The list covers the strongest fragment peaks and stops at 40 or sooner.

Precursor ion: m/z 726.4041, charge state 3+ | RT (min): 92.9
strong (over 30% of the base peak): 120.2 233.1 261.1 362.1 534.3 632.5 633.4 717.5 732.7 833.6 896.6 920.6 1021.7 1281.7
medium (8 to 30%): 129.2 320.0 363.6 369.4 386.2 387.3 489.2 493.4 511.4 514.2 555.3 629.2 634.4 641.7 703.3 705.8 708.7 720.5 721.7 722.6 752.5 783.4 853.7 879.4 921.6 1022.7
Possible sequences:
* [+43.0058]-TKLPNEGLPYTSTVVFLVR (low, 55%)
Fragment ions: 633.4 [y5]; 732.7 [y6]; 833.6 [y7]; 534.3 [y4]; 920.6 [y8]; 1021.7 [y9]; 1281.7 [y11]; 120.2 [Imm-F]; 896.6 [b8 or y16++]; 629.2 [b11++]; 1022.7 [y9 13C]; 387.3 [y3]; 783.4 [b7]; 641.7 [y11++]; 921.6 [y8 13C]; 386.2 [b3]; 634.4 [y5 13C]; 879.4 [b8-NH3]; 720.5 [precursor-H2O+++]; 363.6 [b6++]; 511.4 [y9++]; 369.4 [y3-H2O or b3-NH3]

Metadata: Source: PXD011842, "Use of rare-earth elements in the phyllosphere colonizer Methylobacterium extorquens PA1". The sample originates from Methylorubrum extorquens PA1. Experimental condition: strain: PA1; material: bacterial cells; setting: in planta (Arabidopsis thaliana phyllosphere). Digested with trypsin. The measurements used Orbitrap Fusion as the mass spectrometer and HCD for fragmentation. Fragments were measured at unit resolution, so match them within 0.5 m/z.